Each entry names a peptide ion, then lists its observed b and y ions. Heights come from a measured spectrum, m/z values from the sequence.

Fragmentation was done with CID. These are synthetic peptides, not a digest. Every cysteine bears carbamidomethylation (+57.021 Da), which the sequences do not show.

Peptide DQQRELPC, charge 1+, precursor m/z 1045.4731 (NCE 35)
	372.1514;1 [b3]
	389.1853;1 [y3]
	518.2279;1 [y4]
	528.2525;5 [b4]
	657.2951;12 [b5]
	674.3290;3 [y5]
	770.3792;17 [b6]
	802.3876;3 [y6]
	867.4319;5 [b7]
	930.4462;100 [y7]

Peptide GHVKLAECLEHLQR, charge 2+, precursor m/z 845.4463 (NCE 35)
	294.1561;22 [b3]
	303.1775;6 [y2]
	368.2110;1 [b7++]
	416.2616;14 [y3]
	422.2510;7 [b4]
	448.2263;1 [b8++]
	478.2426;3 [y7++]
	504.7684;1 [b9++]
	535.3351;21 [b5]
	542.7639;1 [y8++]
	553.3205;50 [y4]
	569.2897;1 [b10++]
	578.2824;4 [y9++]
	606.3722;17 [b6]
	634.8244;8 [y10++]
	682.3631;24 [y5]
	694.3612;2 [b12++]
	698.8719;32 [y11++]
	735.4148;30 [b7]
	748.4061;60 [y12++]
	758.3904;3 [b13++]
	795.4471;16 [y6]
	816.9355;5 [y13++]
	895.4454;7 [b8]
	955.4778;54 [y7]
	1008.5295;13 [b9]
	1084.5204;53 [y8]
	1137.5721;38 [b10]
	1155.5575;100 [y9]
	1268.6416;69 [y10]
	1274.6310;16 [b11]
	1387.7151;12 [b12]
	1396.7366;40 [y11]
	1495.8049;7 [y12]
	1515.7737;13 [b13]

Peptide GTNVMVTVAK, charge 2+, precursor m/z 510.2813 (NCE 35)
	147.1128;1 [y1]
	159.0764;2 [b2]
	218.1499;5 [y2]
	259.1708;1 [y5++]
	273.1194;9 [b3]
	317.2183;8 [y3]
	324.6911;1 [y6++]
	372.1878;39 [b4]
	374.2253;1 [y7++]
	418.2660;26 [y4]
	431.2468;27 [y8++]
	481.7706;8 [y9++]
	503.2282;10 [b5]
	517.3344;19 [y5]
	602.2966;15 [b6]
	648.3749;100 [y6]
	703.3444;5 [b7]
	747.4433;16 [y7]
	802.4128;3 [b8]
	861.4863;19 [y8]
	873.4499;5 [b9]
	962.5339;1 [y9]

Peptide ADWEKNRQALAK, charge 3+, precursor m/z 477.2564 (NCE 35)
	147.1128;5 [y1]
	187.0713;13 [b2]
	218.1499;3 [y2]
	331.2340;2 [y3]
	343.7190;2 [y6++]
	373.1506;6 [b3]
	400.7405;25 [y7++]
	402.2711;4 [y4]
	450.7198;20 [b7++]
	464.7880;51 [y8++]
	502.1932;7 [b4]
	514.7490;6 [b8++]
	529.3093;50 [y9++]
	530.3297;5 [y5]
	550.2676;13 [b9++]
	606.8096;13 [b10++]
	622.3489;100 [y10++]
	630.2882;1 [b5]
	642.3282;39 [b11++]
	679.8624;39 [y11++]
	744.3311;1 [b6]
	800.4737;1 [y7]
	900.4323;1 [b7]
	928.5687;1 [y8]
	1028.4908;1 [b8]
	1099.5280;1 [b9]
	1212.6119;1 [b10]

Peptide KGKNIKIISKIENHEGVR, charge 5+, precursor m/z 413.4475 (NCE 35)
	143.4254;1 [b4+++]
	157.6130;2 [b3++]
	166.1080;1 [y3++]
	175.1190;35 [y1]
	181.1201;5 [b5+++]
	186.1237;5 [b2]
	214.6344;1 [b4++]
	230.6293;4 [y4++]
	237.7893;1 [y6+++]
	261.5131;1 [b7+++]
	271.1765;2 [b5++]
	274.1874;7 [y2]
	314.2187;4 [b3]
	318.4982;66 [y8+++]
	328.2184;3 [b9+++]
	331.2088;94 [y3]
	335.2239;9 [b6++]
	356.1803;45 [y6++]
	361.1965;12 [y9+++]
	370.9168;8 [b10+++]
	420.7016;28 [y7++]
	428.2616;20 [b4]
	451.6256;14 [b12+++]
	460.2514;100 [y4]
	491.8240;17 [b9++]
	541.2911;23 [y9++]
	541.3456;23 [b5]
	545.9896;6 [y14+++]
	555.8715;34 [b10++]
	578.3405;13 [b15+++]
	584.0038;18 [y15+++]
	584.8071;50 [y10++]
	597.3104;7 [y5]
	597.3476;7 [b16+++]
	612.4135;3 [b11++]
	630.3704;1 [b17+++]
	641.3491;15 [y11++]
	645.7094;2 [y17+++]
	669.4406;4 [b6]
	697.8912;4 [y12++]
	711.3533;5 [y6]
	733.9563;1 [b13++]
	761.9387;3 [y13++]
	782.5247;1 [b7]
	802.4858;1 [b14++]
	818.4807;1 [y14++]
	840.3959;2 [y7]
	875.5021;1 [y15++]
	895.5178;1 [b16++]
	895.6088;1 [b8]
	953.4799;1 [y8]
	982.6407;2 [b9]
	1081.5748;1 [y9]